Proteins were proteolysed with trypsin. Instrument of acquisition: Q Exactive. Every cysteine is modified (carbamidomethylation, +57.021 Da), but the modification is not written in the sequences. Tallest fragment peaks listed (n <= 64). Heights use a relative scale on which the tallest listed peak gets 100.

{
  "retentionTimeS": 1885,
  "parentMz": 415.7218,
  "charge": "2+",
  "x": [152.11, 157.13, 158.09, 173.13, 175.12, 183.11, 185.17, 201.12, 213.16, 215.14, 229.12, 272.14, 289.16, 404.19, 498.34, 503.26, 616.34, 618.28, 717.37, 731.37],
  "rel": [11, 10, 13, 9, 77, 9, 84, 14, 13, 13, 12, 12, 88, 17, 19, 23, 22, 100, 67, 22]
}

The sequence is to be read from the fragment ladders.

Precursor record: m/z 415.7218 | charge 2+ | neutral mass 829.429 Da.

For the y series, read from the C-terminus and start from water plus a proton (19.018):
y1 175.12: +156.10 = R
y2 289.16: +114.04 = N
y3 404.19: +115.03 = D
y4 503.26: +99.07 = V
y5 618.28: +115.02 = D
y6 731.37: +113.09 = L/I
From: last y ion; to: whole peptide (MH+); difference: 99.07 = V

Sequence matched: VLDVDNR (theoretical mass 829.429 Da). The masses do not tell L from I, so that choice is not read from the ladders.

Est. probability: 99%
Ion assignments: y(5) (618.28); y(2) (289.16); a(2) (185.17); y(1) (175.12); y(4) (503.26); y(6) (731.37); y(3) (404.19); int(LD-CO) (201.12); b(2) (213.16); y(1)-NH3 (158.09); y(2)-NH3 (272.14); int(LD) (229.12)